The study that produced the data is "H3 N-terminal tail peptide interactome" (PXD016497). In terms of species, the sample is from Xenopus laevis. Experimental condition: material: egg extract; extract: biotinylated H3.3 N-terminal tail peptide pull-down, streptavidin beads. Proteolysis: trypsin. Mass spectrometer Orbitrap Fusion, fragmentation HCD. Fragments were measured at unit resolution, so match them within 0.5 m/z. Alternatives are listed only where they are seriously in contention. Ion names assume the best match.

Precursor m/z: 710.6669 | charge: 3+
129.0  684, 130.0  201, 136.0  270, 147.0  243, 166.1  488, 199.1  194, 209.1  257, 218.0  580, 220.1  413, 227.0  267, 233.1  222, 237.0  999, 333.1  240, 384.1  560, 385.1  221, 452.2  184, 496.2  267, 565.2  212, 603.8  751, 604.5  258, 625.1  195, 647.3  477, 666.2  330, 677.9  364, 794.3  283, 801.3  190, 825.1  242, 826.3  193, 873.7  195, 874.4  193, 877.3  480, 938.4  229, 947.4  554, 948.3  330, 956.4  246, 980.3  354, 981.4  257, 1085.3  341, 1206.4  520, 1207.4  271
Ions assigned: {"147.0": "y1 +K", "218.0": "y2 +A", "333.1": "y3 +D", "496.2": "y4 +Y", "625.1": "y5 +E", "956.4": "y8 +MAE", "1085.3": "y9 +E", "873.7": "y15^2", "947.4": "y16^2 +F", "677.9": "y17^3 +H", "237.0": "b2 +VH", "384.1": "b3 +F", "129.0": "y1-H2O", "209.1": "a2", "938.4": "y16-H2O^2 or y8-H2O", "136.0": "imm(Y)"}
Shortlist: {"VHFLFTDGKEMAEEYDAK": 0.99}
Mods: none; Elemental formula: C96H140N22O31S; Theoretical neutral mass: 2128.9776 Da; Precursor error: +0.6 ppm; Share of listed intensity explained: 45%; Cleavages seen: 10 of 17; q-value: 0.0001; Protein match: Protein DPCD (dpcd, A5D8N2); Protein positions: 26-43; Measured neutral mass: 2128.979 Da; Residues whose order the peaks leave open: L4-K9, M11-E13